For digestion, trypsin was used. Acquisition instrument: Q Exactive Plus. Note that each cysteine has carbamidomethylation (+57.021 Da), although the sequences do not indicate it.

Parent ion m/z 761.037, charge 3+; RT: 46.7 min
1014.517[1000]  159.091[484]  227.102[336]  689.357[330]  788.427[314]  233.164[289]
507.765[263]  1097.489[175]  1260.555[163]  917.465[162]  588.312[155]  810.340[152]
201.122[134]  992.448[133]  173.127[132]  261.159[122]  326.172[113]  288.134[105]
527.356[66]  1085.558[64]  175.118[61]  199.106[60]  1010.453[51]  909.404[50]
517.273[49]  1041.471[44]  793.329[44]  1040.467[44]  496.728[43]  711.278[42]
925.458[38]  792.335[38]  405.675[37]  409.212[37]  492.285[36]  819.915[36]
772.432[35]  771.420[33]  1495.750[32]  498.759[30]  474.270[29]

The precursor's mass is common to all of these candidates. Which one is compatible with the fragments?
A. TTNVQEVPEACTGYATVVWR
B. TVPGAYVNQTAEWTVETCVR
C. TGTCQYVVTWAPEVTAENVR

Answer: C
Ion types: b and y; matched: 1 for A, 3 for B and 13 for C.

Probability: 99%
What each peak is:
159.091 → immonium W
173.127 → int. VT-CO
175.118 → y1
199.106 → int. PE-CO
201.122 → int. VT
227.102 → int. PE
288.134 → int. TW
326.172 → int. PEV
498.759 → y9-H2O(2+)
507.765 → y9(2+)
517.273 → y4
588.312 → y5
689.357 → y6
711.278 → b6
788.427 → y7
792.335 → b7-H2O
793.329 → b7-NH3
810.340 → b7
909.404 → b8
917.465 → y8
992.448 → b9-H2O
1010.453 → b9
1014.517 → y9
1085.558 → y10